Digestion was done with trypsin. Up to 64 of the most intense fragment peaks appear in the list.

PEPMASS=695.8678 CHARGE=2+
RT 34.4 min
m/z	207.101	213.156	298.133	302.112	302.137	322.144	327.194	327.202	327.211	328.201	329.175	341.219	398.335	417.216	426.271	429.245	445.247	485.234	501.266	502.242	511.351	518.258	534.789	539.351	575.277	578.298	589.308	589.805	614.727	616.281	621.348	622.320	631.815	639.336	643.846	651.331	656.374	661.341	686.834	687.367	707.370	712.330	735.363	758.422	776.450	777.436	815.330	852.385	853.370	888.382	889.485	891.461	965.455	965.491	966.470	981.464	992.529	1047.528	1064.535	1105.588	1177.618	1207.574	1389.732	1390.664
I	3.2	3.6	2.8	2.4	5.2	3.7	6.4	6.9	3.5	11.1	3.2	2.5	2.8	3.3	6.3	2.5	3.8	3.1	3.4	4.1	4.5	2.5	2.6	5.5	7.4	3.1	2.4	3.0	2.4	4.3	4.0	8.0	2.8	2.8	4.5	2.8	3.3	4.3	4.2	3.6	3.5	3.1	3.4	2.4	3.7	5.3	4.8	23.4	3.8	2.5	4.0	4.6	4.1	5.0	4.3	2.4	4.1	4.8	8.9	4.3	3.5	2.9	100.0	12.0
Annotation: [(852.385, "y8"), (965.455, "y9"), (1064.535, "y10"), (1177.618, "y11"), (589.308, "y11++"), (327.202, "b3"), (426.271, "b4"), (539.351, "b5"), (1047.528, "y10-NH3"), (687.367, "parent-NH3++"), (589.805, "y11++ M+1")]
Peptide: NVLVINC(cam)GSSSLK (90%)
PTMs: carbamidomethylation on C7; Elemental formula: C58H103N17O20S; Precursor mass error: -5.4 ppm; Intensity explained: 19%; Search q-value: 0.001; Precursor neutral mass: 1389.721 Da